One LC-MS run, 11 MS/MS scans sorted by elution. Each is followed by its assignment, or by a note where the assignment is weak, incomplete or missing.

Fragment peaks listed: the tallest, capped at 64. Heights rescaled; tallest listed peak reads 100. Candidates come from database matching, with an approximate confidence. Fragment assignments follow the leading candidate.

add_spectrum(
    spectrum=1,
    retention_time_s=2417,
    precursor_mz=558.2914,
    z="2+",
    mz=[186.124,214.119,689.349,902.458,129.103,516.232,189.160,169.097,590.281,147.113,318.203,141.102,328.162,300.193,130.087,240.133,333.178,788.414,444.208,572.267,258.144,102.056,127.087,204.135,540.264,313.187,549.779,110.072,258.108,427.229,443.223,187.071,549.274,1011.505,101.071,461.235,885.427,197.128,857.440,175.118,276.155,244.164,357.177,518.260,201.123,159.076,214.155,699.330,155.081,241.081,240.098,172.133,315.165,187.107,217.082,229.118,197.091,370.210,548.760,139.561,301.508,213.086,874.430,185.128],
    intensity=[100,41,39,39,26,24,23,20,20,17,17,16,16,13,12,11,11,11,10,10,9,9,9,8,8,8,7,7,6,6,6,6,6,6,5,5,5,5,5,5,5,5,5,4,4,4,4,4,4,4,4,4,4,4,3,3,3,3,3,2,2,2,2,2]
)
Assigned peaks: 147.113 [y1], 333.178 [y2], 461.235 [y3], 590.281 [y4], 689.349 [y5], 788.414 [y6], 902.458 [y7], 214.119 [b2], 328.162 [b3], 427.229 [b4], 129.103 [y1-H2O], 130.087 [y1-NH3], 315.165 [y2-H2O], 443.223 [y3-H2O], 444.208 [y3-NH3], 572.267 [y4-H2O], 885.427 [y7-NH3], 197.091 [b2-NH3], 186.124 [a2], 549.779 [precursor-NH3(2+)], 201.123 [internal VE-CO], 229.118 [internal VE], 240.098 [internal EQ-H2O], 258.108 [internal EQ], 313.187 [internal VNV], 357.177 [internal VEQ], 101.071 [immonium Q], 102.056 [immonium E]
Assignment: NVNVVEQE[+57.0215]K (30%); or NVNVVEQEK[+57.0215] (5%); or other (65%)
The doubt is over which residue is modified.
Measured neutral mass: 1114.568 Da

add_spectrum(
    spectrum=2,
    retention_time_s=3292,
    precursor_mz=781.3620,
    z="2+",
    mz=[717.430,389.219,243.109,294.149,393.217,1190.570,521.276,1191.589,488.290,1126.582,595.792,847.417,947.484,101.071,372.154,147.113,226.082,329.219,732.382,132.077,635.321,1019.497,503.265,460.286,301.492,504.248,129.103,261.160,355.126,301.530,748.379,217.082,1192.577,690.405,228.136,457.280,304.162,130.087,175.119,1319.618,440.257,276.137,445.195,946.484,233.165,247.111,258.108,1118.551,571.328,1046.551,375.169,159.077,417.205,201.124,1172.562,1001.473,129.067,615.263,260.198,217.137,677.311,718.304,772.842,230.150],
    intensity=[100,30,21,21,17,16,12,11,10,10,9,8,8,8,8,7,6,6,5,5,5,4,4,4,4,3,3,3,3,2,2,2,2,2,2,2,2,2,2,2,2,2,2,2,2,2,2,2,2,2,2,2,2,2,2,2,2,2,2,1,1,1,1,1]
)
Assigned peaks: 147.113 [y1], 260.198 [y2], 732.382 [y7], 847.417 [y8], 946.484 [y9], 1190.570 [y11], 595.792 [y11(2+)], 1319.618 [y12], 243.109 [b2], 372.154 [b3], 129.103 [y1-H2O], 130.087 [y1-NH3], 1126.582 [y11-CH4SO], 1172.562 [y11-H2O], 226.082 [b2-NH3], 355.126 [b3-NH3], 772.842 [precursor-NH3(2+)], 101.071 [immonium Q]
Assignment: NQEPM[+15.9949]VN[+0.9840]GTEGQIK (98%)
Error: +0.3 ppm | Cleavages seen: 7 of 13 | Protein match: Striatin (STRN, A0A8V0Y0R2) | Measured neutral mass: 1560.709 Da

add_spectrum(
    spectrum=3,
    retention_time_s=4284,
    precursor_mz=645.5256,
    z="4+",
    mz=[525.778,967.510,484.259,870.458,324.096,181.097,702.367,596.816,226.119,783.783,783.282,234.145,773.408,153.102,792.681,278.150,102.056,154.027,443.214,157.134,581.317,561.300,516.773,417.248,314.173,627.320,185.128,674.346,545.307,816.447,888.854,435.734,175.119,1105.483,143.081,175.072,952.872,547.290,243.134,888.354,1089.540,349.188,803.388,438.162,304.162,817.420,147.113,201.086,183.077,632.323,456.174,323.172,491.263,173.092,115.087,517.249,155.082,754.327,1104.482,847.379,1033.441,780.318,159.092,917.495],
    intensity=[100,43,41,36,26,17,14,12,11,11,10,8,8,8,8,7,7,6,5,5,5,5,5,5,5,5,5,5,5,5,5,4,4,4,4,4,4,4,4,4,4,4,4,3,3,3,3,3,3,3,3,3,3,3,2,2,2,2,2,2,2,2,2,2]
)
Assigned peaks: 175.119 [y1], 304.162 [y2], 417.248 [y3], 545.307 [y4], 674.346 [y5], 803.388 [y6], 754.327 [y19(3+)], 792.681 [y20(3+)], 783.282 [b14(2+)], 888.354 [b16(2+)], 952.872 [b17(2+)], 175.072 [a2], 102.056 [immonium E], 783.783 [b14(2+) M+1], 888.854 [b16(2+) M+1]
Assignment: DSDDDDRSSDREDGPLEEQIER as its M+1 isotope (90%)
Cleavages seen: 9 of 21 | Protein match: Nuclear cap-binding protein subunit 1 (NCBP1, Q5ZJZ6) | Measured neutral mass: 2578.073 Da (M+1 peak)

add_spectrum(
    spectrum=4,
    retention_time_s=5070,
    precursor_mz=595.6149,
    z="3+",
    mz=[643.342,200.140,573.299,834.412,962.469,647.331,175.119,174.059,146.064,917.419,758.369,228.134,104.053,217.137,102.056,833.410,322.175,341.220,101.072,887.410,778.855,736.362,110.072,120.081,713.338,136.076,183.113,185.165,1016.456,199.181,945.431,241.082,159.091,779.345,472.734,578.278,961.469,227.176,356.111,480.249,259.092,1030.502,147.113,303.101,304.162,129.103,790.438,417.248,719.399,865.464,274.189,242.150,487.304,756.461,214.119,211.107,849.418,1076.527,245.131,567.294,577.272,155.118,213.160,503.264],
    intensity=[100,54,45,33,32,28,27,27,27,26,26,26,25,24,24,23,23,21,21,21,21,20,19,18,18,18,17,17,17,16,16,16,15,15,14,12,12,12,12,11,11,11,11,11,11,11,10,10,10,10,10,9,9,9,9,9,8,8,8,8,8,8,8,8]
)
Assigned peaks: 147.113 [y1], 917.419 [y9], 1030.502 [y10], 713.338 [y14(2+)], 778.855 [y15(2+)], 228.134 [b2], 129.103 [y1-H2O], 578.278 [y6-H2O], 211.107 [b2-NH3], 200.140 [a2], 104.053 [immonium M], 110.072 [immonium H], 120.081 [immonium F]
Assignment: NLMSGNHISFSSTSSSK as its M+1 isotope (90%)
Cleavages seen: 5 of 16 | Protein match: Ecm29 proteasome adaptor and scaffold (ECPAS, A0A8V0XKW3) | Measured neutral mass: 1783.823 Da (M+1 peak)

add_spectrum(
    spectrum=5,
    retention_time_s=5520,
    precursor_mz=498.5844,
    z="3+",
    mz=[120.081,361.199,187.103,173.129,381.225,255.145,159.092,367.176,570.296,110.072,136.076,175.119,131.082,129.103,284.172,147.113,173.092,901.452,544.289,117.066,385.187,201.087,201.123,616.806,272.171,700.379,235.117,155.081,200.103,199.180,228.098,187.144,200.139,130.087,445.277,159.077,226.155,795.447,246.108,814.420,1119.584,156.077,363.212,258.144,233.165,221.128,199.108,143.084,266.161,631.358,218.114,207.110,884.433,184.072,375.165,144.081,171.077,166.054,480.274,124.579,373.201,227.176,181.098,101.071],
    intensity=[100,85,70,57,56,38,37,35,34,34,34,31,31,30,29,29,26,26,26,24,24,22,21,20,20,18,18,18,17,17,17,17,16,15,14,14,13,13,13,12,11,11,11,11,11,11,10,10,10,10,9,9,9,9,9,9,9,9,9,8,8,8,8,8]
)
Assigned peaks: 147.113 [y1], 284.172 [y2], 381.225 [y3], 544.289 [y4], 700.379 [y6], 814.420 [y7], 901.452 [y8], 246.108 [b2], 129.103 [y1-H2O], 130.087 [y1-NH3], 266.161 [y2-H2O], 363.212 [y3-H2O], 884.433 [y8-NH3], 228.098 [b2-H2O], 375.165 [b3-H2O], 117.066 [a1], 218.114 [a2], 110.072 [immonium H], 120.081 [immonium F], 136.076 [immonium Y]
Assignment: [+57.0215]-STFSLSNGVYPHK (70%); or other (30%)
Measured neutral mass: 1492.731 Da

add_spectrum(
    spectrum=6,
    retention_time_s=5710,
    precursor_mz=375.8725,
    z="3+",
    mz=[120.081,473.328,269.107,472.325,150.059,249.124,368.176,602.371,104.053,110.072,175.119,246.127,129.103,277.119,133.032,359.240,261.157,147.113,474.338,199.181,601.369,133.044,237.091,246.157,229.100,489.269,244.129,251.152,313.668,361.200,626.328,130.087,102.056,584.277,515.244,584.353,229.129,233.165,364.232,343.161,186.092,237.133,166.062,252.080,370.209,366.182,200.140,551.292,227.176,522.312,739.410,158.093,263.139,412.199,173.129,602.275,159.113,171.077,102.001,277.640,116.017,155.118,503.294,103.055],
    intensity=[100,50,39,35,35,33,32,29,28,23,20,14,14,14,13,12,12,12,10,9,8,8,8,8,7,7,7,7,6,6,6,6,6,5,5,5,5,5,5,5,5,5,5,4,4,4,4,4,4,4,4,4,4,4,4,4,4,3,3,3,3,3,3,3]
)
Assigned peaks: 147.113 [y1], 261.157 [y2], 489.269 [y4], 626.328 [y5], 313.668 [y5(2+)], 739.410 [y6], 370.209 [y6(2+)], 129.103 [y1-H2O], 130.087 [y1-NH3], 244.129 [y2-NH3], 361.200 [y6-H2O(2+)], 133.044 [a1], 246.127 [a2], 110.072 [immonium H]
Assignment: C[+57.0215]LLLHLDNK (75%); or other (25%)
Measured neutral mass: 1124.596 Da

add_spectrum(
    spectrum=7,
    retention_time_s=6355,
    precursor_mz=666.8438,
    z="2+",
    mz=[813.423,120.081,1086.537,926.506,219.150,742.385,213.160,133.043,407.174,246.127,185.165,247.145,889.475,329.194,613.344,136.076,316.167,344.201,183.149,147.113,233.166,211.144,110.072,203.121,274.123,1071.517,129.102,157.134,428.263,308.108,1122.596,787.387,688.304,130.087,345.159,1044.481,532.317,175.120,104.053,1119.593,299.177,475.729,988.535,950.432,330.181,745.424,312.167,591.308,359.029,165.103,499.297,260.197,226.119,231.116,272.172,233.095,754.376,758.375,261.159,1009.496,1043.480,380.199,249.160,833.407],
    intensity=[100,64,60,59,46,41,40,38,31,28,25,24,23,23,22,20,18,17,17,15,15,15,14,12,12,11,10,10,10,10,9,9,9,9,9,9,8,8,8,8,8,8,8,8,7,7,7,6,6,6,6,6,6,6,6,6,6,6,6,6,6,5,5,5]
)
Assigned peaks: 175.120 [y1], 272.172 [y2], 329.194 [y3], 428.263 [y4], 499.297 [y5], 613.344 [y6], 742.385 [y7], 813.423 [y8], 926.506 [y9], 1086.537 [y10], 247.145 [b2], 407.174 [b3], 312.167 [y3-NH3], 1044.481 [b10-NH3], 219.150 [a2], 246.127 [internal C[+57.0215]L-CO], 274.123 [internal C[+57.0215]L], 308.108 [internal FC[+57.0215]], 345.159 [internal C[+57.0215]LA], 120.081 [immonium F], 133.043 [immonium C(cam)]
Assignment: VFC[+57.0215]LAENAVGPR (90%)
Error: +5.6 ppm | Cleavages seen: 10 of 11 | Protein match: Aminopeptidase like 1 (NPEPL1, F1NSZ4) | Measured neutral mass: 1331.673 Da

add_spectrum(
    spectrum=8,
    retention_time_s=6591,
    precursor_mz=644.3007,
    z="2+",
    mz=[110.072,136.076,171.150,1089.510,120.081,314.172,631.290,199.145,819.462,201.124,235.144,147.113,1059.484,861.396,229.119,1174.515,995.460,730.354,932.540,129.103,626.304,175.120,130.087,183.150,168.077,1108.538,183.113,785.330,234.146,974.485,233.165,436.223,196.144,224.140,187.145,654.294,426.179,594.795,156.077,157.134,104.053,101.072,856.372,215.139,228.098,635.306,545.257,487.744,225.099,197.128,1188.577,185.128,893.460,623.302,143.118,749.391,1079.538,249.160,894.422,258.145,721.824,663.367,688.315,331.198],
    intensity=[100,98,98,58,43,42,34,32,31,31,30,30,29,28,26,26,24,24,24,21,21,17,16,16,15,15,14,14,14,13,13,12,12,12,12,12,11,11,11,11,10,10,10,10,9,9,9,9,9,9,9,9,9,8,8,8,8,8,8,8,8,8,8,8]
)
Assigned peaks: 147.113 [y1], 1059.484 [y9], 1174.515 [y10], 229.119 [b2], 129.103 [y1-H2O], 130.087 [y1-NH3], 258.145 [y2-H2O], 201.124 [a2], 635.306 [precursor-H2O(2+)]
Assignment: LDTDDLD[-18.0106]EIEK (10%); or LDTD[-18.0106]DLDEIEK (10%); or LDTDD[-18.0106]LDEIEK (10%); or LDT[-18.0106]DDLDEIEK (5%); or other (65%)
The doubt is over which residue is modified.
Measured neutral mass: 1286.587 Da

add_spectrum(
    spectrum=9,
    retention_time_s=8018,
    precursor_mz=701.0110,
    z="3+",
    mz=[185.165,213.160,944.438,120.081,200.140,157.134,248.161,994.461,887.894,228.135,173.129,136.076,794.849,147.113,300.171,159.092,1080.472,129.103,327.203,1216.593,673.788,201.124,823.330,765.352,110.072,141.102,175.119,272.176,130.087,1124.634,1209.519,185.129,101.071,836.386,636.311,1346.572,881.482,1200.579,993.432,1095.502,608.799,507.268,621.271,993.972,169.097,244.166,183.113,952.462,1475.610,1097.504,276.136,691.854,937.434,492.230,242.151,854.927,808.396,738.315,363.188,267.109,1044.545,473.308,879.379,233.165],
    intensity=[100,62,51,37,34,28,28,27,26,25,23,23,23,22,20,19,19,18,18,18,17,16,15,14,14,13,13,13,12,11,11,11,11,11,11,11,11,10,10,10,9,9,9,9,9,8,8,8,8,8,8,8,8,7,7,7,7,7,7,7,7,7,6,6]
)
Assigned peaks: 147.113 [y1], 248.161 [y2], 363.188 [y3], 492.230 [y4], 621.271 [y5], 823.330 [y7], 993.432 [y9], 1080.472 [y10], 1209.519 [y11], 1346.572 [y12], 673.788 [y12(2+)], 1475.610 [y13], 738.315 [y13(2+)], 794.849 [y14(2+)], 887.894 [y15(2+)], 944.438 [y16(2+)], 993.972 [y17(2+)], 213.160 [b2], 129.103 [y1-H2O], 130.087 [y1-NH3], 879.379 [y15-NH3(2+)], 185.165 [a2], 173.129 [internal LS-CO], 183.113 [internal LS-H2O], 201.124 [internal LS], 267.109 [internal EH], 272.176 [internal LW-CO], 300.171 [internal LW], 110.072 [immonium H], 159.092 [immonium W]
Assignment: IVLWLEHESGLSDEEDTK as its M+1 isotope (99%)
Cleavages seen: 15 of 17 | Measured neutral mass: 2100.011 Da (M+1 peak)

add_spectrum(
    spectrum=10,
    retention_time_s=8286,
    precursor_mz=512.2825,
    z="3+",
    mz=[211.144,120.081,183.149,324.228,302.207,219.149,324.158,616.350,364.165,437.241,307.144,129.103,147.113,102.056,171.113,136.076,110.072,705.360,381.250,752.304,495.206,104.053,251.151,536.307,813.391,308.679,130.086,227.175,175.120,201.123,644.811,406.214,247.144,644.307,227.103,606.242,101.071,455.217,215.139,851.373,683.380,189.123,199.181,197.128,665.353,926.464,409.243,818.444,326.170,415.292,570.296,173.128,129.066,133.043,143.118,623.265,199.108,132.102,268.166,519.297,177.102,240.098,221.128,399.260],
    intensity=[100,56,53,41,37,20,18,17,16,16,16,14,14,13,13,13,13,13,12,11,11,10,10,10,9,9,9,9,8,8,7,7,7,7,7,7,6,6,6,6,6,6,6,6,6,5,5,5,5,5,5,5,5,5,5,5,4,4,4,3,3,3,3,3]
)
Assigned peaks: 147.113 [y1], 307.144 [y2], 406.214 [y3], 519.297 [y4], 616.350 [y5], 308.679 [y5(2+)], 251.151 [b2], 705.360 [b6], 818.444 [b7], 129.103 [y1-H2O], 130.086 [y1-NH3], 102.056 [immonium E], 110.072 [immonium H], 133.043 [immonium C(cam)]
Assignment: LHPLDEITPLVC[+57.0215]K (90%)
Error: +2.1 ppm | Cleavages seen: 8 of 12 | Measured neutral mass: 1533.826 Da

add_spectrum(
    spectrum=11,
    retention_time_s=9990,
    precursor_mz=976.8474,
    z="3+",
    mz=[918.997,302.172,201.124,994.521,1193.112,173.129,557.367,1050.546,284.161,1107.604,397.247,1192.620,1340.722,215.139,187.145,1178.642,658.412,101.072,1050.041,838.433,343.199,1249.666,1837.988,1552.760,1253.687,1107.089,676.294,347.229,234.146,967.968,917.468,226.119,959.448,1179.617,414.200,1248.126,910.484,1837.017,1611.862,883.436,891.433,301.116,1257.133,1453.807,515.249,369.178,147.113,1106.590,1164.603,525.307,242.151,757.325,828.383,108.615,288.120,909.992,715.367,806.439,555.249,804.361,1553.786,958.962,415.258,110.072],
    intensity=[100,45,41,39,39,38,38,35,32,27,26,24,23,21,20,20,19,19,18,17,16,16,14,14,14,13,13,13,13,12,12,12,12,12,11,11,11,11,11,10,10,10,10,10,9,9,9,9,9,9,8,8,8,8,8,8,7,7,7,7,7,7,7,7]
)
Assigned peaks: 147.113 [y1], 234.146 [y2], 347.229 [y3], 557.367 [y5], 658.412 [y6], 1253.687 [y13], 1340.722 [y14], 1453.807 [y15], 1611.862 [y17], 806.439 [y17(2+)], 918.997 [y19(2+)], 1050.041 [y21(2+)], 1106.590 [y22(2+)], 1192.620 [y24(2+)], 201.124 [b2], 302.172 [b3], 415.258 [b4], 715.367 [b7], 1178.642 [y12-H2O], 909.992 [y19-H2O(2+)], 910.484 [y19-NH3(2+)], 1248.126 [y25-NH3(2+)], 284.161 [b3-H2O], 397.247 [b4-H2O], 525.307 [b5-H2O], 173.129 [a2], 187.145 [internal TL-CO], 215.139 [internal TL], 226.119 [internal PQ], 242.151 [internal LQ], 301.116 [internal QGD], 343.199 [internal TLQ], 414.200 [internal LQGD], 101.072 [immonium Q], 110.072 [immonium H], 1050.546 [y21(2+) M+1], 1107.089 [y22(2+) M+1], 1193.112 [y24(2+) M+1]
Assignment: TVTLQGDIFDPQGTLSGGASSHVTPILSK as its M+2 isotope (99%)
Cleavages seen: 16 of 28 | Protein match: Structural maintenance of chromosomes protein 2 (SMC2, Q90988) | Measured neutral mass: 2927.520 Da (M+2 peak)

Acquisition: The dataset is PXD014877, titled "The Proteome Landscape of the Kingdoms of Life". Experimental condition: organism: Gallus gallus; fraction: high-pH fraction 7. Proteins were digested with trypsin. Instrument: Q Exactive (fragmentation by HCD).